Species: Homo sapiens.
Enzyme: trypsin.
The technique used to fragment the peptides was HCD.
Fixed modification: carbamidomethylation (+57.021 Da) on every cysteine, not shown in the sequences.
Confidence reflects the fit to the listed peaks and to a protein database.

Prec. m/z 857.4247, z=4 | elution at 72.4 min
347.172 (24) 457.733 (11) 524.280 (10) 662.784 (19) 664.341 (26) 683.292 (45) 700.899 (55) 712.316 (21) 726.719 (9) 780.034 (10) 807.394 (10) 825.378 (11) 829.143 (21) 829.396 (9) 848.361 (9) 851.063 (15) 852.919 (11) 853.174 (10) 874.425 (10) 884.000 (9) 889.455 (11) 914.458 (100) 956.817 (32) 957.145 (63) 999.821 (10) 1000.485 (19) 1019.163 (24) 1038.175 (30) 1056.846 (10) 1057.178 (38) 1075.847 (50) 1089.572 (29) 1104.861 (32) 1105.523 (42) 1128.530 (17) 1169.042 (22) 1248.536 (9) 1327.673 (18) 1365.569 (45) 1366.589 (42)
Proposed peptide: LSGGGGESDGFFHPEGQPQRLPQPPEVGPQPAR picked at isotope +1 (fairly high)
Matched intensity: 33% | From protein: RNA-binding protein 33 (RBM33, Q96EV2) | Location: 990-1022
Peaks accounted for:
m/z 524.280: y10 2+
m/z 1089.572: y20 2+
m/z 726.719: y20 3+
m/z 889.455: y24 3+
m/z 956.817: y26 3+
m/z 999.821: y27 3+
m/z 1056.846: y30 3+
m/z 1075.847: y31 3+
m/z 1104.861: y32 3+
m/z 1248.536: b13
m/z 852.919: p-NH3 4+
m/z 853.174: p-NH3 4+ M+1
m/z 957.145: y26 3+ M+1
m/z 1057.178: y30 3+ M+1